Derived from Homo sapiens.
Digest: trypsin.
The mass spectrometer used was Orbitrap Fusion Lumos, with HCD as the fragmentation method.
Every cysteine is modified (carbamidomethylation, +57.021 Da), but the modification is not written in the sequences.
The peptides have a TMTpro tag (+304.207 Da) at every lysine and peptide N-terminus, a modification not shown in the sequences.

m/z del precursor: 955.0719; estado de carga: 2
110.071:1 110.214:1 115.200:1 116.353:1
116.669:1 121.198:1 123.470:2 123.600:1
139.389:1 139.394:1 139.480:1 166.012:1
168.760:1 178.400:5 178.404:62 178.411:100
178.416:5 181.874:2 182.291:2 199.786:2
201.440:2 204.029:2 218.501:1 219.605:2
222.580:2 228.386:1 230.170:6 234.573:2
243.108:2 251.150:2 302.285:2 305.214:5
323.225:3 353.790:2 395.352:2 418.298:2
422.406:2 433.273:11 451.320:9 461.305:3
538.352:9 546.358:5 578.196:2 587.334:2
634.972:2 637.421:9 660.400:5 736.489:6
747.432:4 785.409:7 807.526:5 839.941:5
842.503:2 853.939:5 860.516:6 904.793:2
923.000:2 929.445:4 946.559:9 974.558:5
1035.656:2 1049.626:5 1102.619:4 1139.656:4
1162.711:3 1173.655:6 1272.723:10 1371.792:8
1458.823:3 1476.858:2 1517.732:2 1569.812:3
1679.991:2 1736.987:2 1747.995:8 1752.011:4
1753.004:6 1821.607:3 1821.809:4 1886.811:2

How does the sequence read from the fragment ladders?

The precursor has m/z 955.0719 and charge 2+, which gives a neutral mass of 1908.129 Da.

y series, read from the C-terminus, beginning at water plus a proton (19.018):
y1 451.320: +432.302 = K(+304.21)
y2 538.352: +87.032 = S
y3 637.421: +99.069 = V
y4 736.489: +99.068 = V
y5 807.526: +71.037 = A
y7 1049.626: +242.100 = maybe N + Q; order not shown
y8 1162.711: +113.085 = L/I
y 1476.858: +314.147 = maybe Q + W; order not shown
The last y ion falls 432.28 short of MH+, which corresponds to Q with the terminal +304.21

Start at 1.007 (a proton) and follow the b series from the N-terminus:
b1 433.273: +432.266 = Q with the terminal +304.21
b2 546.358: +113.085 = L/I
b3 660.400: +114.042 = N
b4 747.432: +87.032 = S
b5 860.516: +113.084 = L/I
b6 974.558: +114.042 = N
b7 1102.619: +128.061 = Q
b8 1173.655: +71.036 = A
b9 1272.723: +99.068 = V
b10 1371.792: +99.069 = V
b11 1458.823: +87.031 = S
Beyond the last b ion, up to the whole peptide (MH+, less water): 432.30 = K(+304.21)

The matched peptide is QLNSLNQAVVSK, calculated mass 1908.129 Da. Telling L from I takes more than these masses.

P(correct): 99%
Explained peaks: 451.320 -> y1 +K | 538.352 -> y2 +S | 637.421 -> y3 +V | 736.489 -> y4 +V | 807.526 -> y5 +A | 1049.626 -> y7 +NQ | 1162.711 -> y8 +L | 1476.858 -> y11 +LNS | 433.273 -> b1 +Q | 546.358 -> b2 +L | 660.400 -> b3 +N | 747.432 -> b4 +S | 860.516 -> b5 +L | 974.558 -> b6 +N | 1102.619 -> b7 +Q | 1173.655 -> b8 +A | 1272.723 -> b9 +V | 1371.792 -> b10 +V | 1458.823 -> b11 +S | 842.503 -> b5-H2O | 946.559 -> precursor-NH3²⁺ | 305.214 -> intact tag